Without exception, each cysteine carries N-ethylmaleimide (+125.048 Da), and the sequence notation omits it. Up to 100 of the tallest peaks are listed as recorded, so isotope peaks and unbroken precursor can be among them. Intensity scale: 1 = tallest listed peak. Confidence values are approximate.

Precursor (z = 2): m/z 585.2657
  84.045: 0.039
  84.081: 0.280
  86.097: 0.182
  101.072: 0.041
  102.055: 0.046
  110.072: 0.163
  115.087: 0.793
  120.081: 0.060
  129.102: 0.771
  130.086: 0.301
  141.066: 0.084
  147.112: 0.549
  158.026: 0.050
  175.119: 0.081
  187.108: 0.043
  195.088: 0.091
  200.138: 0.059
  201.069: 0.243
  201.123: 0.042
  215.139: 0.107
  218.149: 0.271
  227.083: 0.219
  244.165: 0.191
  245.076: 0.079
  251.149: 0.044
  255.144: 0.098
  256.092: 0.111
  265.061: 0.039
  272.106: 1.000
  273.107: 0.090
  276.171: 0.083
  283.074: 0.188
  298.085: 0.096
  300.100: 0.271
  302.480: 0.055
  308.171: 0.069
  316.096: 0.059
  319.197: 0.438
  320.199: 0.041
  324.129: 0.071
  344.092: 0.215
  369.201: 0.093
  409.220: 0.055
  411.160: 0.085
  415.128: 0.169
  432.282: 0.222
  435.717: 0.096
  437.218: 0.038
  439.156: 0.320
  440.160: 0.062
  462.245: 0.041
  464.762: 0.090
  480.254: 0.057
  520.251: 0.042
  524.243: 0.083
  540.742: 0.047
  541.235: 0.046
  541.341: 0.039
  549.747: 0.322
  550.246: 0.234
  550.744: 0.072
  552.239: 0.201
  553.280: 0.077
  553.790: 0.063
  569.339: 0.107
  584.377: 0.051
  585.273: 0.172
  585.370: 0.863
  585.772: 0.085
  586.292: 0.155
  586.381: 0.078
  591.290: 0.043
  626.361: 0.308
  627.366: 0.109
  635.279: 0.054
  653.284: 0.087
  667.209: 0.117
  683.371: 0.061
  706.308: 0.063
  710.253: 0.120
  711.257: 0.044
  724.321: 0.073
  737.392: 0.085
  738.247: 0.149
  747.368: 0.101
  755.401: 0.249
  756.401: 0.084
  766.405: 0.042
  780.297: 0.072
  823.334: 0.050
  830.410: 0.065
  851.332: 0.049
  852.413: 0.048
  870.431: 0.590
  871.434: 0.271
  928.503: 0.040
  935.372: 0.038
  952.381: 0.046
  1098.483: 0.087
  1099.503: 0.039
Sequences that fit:
1) ACDEGHITAK (99%)
Chemical formula: C48H76N14O18S
Calculated mass: 1168.5183 Da
Intensity explained: 63%
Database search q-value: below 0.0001
Organism: Rattus norvegicus
Order taken from the database: none
Ion assignments: 272.106 is a2; 129.102 is y1-H2O; 870.431 is y8; 147.112 is y1; 319.197 is y3; 549.747 is y9²⁺; 439.156 is int(DEGH); 626.361 is y6; 130.086 is y1-NH3; 84.081 is Imm-K-NH3; 871.434 is y8 isotope; 218.149 is y2; 300.100 is b2; 755.401 is y7; 550.246 is y9²⁺ isotope; 432.282 is y4; 344.092 is int(CD); 86.097 is Imm-L/I; 415.128 is b3; 110.072 is Imm-H; 738.247 is b6; 710.253 is a6; 627.366 is y6 isotope; 569.339 is y5; 215.139 is int(IT); 435.717 is y8²⁺; 369.201 is y7-H2O²⁺; 195.088 is int(GH); 273.107 is a2 isotope; 1098.483 is y9; 737.392 is y7-H2O; 756.401 is y7 isotope; 276.171 is y5-H2O²⁺; 245.076 is int(DE); 550.744 is y9²⁺ 2nd isotope; 324.129 is int(EGH); 308.171 is int(GHI); 440.160 is int(DEGH) isotope; 200.138 is y2-H2O; 316.096 is int(CD-CO); 409.220 is int(GHIT); 823.334 is a7; 851.332 is b7; 852.413 is y8-H2O; 540.742 is y9-H2O²⁺; 952.381 is b8; 102.055 is Imm-E; 541.235 is y9-NH3²⁺; 711.257 is a6 isotope; 251.149 is int(HI); 201.123 is y2-NH3; 320.199 is y3 isotope; 84.045 is Imm-E-H2O

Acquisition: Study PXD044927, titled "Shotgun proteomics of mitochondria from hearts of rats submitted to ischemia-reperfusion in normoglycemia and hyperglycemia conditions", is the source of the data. The sample was prepared from Rattus norvegicus. Conditions of this sample: material: cardiac mitochondria; treatment: ex vivo ischemia-reperfusion; medium: hyperglycemic Krebs-Henseleit buffer. Digestion: trypsin. Acquired on Q Exactive HF.